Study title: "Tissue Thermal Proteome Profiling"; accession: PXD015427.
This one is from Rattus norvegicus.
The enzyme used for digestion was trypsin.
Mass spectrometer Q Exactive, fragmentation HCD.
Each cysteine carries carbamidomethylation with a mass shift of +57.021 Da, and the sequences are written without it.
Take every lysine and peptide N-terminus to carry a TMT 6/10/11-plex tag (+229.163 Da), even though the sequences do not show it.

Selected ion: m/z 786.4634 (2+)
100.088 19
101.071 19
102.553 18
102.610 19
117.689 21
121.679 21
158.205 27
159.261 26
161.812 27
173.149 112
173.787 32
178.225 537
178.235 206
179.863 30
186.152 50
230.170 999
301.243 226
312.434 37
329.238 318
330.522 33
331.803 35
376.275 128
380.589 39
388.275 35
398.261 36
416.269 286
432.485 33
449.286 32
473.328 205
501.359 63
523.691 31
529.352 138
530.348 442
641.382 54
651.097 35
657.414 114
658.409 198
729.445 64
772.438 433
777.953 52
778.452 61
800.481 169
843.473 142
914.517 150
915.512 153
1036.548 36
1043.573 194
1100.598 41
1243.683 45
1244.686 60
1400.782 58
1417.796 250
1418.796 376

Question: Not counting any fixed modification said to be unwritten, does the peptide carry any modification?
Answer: No, nothing to report.

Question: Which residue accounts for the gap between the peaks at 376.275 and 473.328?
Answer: Observed 97.053, residue mass 97.053, matched to proline (P).

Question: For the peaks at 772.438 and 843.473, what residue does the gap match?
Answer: Delta = 71.035; match: alanine (A) (residue mass 71.037).

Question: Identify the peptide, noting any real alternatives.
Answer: VSLQDAAQGPK
Probability: 99%

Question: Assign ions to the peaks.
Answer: Imm-Q at 101.071 | tag ion at 230.170 | a1 at 301.243 | b1 at 329.238 | y1 at 376.275 | a2 at 388.275 | b2-H2O at 398.261 | b2 at 416.269 | y2 at 473.328 | a3 at 501.359 | b3 at 529.352 | y3 at 530.348 | y4-NH3 at 641.382 | b4 at 657.414 | y4 at 658.409 | y5 at 729.445 | b5 at 772.438 | prec-NH3++ at 777.953 | prec-NH3++ isotope at 778.452 | y6 at 800.481 | b6 at 843.473 | b7 at 914.517 | y7 at 915.512 | y8 at 1043.573 | y10 at 1243.683 | y10 isotope at 1244.686

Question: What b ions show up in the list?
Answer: b1, b2, b3, b4, b5, b6 and b7.